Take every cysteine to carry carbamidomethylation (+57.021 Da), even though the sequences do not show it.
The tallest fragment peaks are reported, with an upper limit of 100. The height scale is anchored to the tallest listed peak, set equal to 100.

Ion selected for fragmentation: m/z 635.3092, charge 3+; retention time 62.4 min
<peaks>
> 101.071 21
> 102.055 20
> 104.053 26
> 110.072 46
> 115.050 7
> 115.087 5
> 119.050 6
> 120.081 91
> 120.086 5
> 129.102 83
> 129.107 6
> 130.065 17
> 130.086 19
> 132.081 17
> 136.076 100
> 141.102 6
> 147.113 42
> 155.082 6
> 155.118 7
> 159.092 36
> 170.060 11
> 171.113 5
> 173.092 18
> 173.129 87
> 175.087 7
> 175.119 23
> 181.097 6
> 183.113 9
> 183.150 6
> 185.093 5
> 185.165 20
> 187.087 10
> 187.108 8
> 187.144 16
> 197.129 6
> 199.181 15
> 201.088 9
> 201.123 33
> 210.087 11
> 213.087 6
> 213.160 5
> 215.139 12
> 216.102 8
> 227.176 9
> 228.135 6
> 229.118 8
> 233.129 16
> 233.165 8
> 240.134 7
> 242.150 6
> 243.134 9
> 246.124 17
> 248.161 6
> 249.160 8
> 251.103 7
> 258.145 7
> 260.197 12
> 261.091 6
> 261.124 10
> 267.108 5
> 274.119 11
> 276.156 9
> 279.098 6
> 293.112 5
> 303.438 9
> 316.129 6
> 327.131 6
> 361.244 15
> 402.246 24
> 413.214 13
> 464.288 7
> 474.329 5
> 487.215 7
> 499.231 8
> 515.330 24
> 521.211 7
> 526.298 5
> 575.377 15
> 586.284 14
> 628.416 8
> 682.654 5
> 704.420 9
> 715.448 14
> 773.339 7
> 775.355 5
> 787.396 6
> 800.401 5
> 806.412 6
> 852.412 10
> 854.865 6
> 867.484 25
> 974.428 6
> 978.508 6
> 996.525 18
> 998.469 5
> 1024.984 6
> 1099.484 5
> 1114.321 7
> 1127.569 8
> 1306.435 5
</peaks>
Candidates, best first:
  SWTAAPYMEYETLTLK - 99%
PTMs: none; Molecular formula: C88H130N18O27S; Theoretical neutral mass: 1902.9074 Da; Precursor mass error: -0.8 ppm; Cleavages seen: 10 of 15; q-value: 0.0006; Neutral mass: 1902.906 Da
Interpreted peaks: y1 147.113; y2 260.197; y3 361.244; y4 474.329; y5 575.377; y6 704.420; y7 867.484; y8 996.525; y9 1127.569; b2 274.119; y1-H2O 129.102; y1-NH3 130.086; y8-H2O 978.508; b5-H2O 499.231; a2 246.124; internal AAP 240.134; internal PYME 521.211; Imm-E 102.055; Imm-M 104.053; Imm-Y 136.076; Imm-W 159.092

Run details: The peptides come from proteins digested with trypsin. Instrument of acquisition: Q Exactive HF-X.